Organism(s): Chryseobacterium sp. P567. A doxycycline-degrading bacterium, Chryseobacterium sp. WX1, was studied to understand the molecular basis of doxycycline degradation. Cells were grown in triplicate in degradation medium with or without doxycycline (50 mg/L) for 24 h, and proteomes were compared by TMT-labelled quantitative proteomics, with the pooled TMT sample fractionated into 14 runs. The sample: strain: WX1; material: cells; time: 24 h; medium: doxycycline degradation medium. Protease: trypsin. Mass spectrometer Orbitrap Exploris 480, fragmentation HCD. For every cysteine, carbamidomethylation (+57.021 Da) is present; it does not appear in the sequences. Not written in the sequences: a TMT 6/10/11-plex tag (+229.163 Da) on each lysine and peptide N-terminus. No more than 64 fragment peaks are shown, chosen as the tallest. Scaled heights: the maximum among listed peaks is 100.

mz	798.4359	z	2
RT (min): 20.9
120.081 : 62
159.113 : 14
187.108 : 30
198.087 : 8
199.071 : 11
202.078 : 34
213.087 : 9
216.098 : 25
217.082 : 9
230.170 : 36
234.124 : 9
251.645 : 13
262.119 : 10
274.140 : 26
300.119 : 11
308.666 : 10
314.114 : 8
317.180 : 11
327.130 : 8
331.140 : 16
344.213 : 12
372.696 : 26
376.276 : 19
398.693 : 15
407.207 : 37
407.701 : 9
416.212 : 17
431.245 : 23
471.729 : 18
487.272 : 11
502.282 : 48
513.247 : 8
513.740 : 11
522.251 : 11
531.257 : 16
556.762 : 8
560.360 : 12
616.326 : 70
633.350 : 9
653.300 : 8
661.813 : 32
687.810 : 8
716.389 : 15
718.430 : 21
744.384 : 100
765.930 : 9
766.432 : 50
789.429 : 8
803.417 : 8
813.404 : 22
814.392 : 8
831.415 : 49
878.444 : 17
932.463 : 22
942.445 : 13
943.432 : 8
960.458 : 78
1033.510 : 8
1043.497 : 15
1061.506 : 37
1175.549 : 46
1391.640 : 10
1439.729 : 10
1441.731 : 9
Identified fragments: none
Peptide: no reliable match